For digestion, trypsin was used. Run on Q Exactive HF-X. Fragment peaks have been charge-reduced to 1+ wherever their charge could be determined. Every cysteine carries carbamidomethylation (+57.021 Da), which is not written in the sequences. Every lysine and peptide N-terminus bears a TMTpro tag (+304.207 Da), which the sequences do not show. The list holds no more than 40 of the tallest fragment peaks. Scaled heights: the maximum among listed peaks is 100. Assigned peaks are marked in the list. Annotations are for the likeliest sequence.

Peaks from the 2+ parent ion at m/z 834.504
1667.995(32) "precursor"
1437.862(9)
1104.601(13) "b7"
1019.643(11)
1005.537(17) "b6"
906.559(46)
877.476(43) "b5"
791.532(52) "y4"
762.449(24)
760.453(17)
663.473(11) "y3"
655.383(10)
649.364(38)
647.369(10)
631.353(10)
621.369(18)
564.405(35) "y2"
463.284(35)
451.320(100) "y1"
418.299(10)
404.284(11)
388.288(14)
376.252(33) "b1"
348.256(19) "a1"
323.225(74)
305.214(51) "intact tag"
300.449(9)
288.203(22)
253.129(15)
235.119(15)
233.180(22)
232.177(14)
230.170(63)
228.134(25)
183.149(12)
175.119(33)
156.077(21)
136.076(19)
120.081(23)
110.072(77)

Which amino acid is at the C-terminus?
Lysine (K).

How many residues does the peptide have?
Peptide length = 9 residues.

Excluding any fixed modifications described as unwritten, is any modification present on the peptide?
Negative.

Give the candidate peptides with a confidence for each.
AMLQEQVLK
Estimated confidence: 0.99

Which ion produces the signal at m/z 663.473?
m/z 663.473 is labelled y3, which refers to the last 3 residues (VLK), charge 1+.